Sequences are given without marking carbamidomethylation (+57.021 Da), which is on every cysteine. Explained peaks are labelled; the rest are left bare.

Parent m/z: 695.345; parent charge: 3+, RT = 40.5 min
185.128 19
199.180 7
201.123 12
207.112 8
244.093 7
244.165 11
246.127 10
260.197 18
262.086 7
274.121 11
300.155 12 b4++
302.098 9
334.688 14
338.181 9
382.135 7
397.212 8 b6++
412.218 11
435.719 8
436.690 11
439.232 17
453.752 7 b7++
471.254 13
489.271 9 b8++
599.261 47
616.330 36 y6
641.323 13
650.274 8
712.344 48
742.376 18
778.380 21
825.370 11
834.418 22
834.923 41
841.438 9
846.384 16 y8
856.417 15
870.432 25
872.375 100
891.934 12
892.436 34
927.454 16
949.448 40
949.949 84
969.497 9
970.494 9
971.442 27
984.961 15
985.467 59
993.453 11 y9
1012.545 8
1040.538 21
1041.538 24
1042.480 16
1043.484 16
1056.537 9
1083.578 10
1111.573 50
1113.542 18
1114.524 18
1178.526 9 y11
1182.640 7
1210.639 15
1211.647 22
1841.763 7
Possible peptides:
#1 HKWFPPLANFDDPEVGSK [fairly high, 90%]
Elemental formula: C98H138N24O27 | Calculated mass: 2083.0163 Da | Intensity explained: 9% | Bond coverage: 7 of 17 | Source protein: Serum paraoxonase/arylesterase-like protein (CTHT_0068650, G0SH45) | Residues: 81-98 | Taxon: Chaetomium thermophilum | Precursor neutral mass: 2083.013 Da | Stretches of unproven order: H1-F4, P13-K18

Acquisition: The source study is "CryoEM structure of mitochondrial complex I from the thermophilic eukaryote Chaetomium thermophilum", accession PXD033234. The sample under study is from Thermochaetoides thermophila. Digestion of the proteins employed trypsin. Acquisition: HCD on Orbitrap Fusion Lumos.